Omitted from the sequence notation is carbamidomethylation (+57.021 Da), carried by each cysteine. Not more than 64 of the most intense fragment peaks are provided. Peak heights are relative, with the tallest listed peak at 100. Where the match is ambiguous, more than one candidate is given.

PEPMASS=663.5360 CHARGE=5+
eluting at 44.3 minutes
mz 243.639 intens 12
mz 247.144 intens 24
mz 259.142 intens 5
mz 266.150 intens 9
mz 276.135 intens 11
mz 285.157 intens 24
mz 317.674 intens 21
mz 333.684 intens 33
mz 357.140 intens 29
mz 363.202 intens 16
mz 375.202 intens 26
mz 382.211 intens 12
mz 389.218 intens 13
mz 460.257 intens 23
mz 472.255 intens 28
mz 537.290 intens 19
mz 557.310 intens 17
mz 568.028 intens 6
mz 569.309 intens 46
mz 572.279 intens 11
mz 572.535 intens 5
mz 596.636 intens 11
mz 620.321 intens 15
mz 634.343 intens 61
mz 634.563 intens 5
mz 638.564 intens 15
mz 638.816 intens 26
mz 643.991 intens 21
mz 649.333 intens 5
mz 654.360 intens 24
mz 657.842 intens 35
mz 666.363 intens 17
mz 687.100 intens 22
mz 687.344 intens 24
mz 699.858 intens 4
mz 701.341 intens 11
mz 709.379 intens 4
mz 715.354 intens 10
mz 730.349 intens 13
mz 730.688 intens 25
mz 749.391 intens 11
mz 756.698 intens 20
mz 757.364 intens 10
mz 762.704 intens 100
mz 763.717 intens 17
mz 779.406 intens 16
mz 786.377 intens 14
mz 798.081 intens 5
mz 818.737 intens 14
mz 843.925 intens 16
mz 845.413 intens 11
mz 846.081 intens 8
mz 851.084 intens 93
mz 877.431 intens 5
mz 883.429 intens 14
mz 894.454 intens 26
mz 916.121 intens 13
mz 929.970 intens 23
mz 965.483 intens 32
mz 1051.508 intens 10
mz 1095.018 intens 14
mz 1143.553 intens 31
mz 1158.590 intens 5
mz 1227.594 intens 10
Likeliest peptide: VFQPPPPPPAPSGDAATEKDRGPGGQQPPQHR
Confidence in the match: 99%
Not ruled out: none
Chemical formula: C145H221N45O45 | Calculated monoisotopic mass: 3312.6388 Da | Mass error: +1.4 ppm | Share of listed intensity explained: 73% | Backbone bonds with an ion: 21 of 31 | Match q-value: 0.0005 | Order not fixed by the main ion series: V1-F2, G13-D14, G22-Q27, P29-R32
Peak labels:
ion	m/z
b2	247.144
internal PPA	266.150
internal FQ	276.135
y5++	317.674
internal PSGD	357.140
internal PPPA	363.202
b3	375.202
internal PPPP	389.218
internal PPPPA	460.257
b4	472.255
y4	537.290
internal PPPPPA	557.310
b5	569.309
y16+++	596.636
y17+++	620.321
y5	634.343
y18+++	643.991
b6-NH3	649.333
y12++	657.842
b6	666.363
y20+++	701.341
y13++	715.354
y21+++	730.349
y21+++ iso1	730.688
y22+++	762.704
y14++	779.406
y23+++	786.377
y24+++	818.737
y15++	843.925
y25+++	851.084
y26+++	883.429
y16++	894.454
y17++	929.970
y18++	965.483
y20++	1051.508
y21++	1095.018
y22++	1143.553
y11	1158.590
y24++	1227.594

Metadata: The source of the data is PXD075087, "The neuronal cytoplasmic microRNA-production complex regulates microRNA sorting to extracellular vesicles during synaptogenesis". Biological source: Rattus norvegicus. Proteomics of TRBP immunoprecipitates from rat primary neurons at 7 days in vitro, to find TRBP-interacting RNA-binding proteins. The study links TRBP to microRNA sorting into extracellular vesicles. Only TRBP immunoprecipitation runs are shown here. The peptides result from digestion with trypsin. For these measurements the instrument was Q Exactive Plus.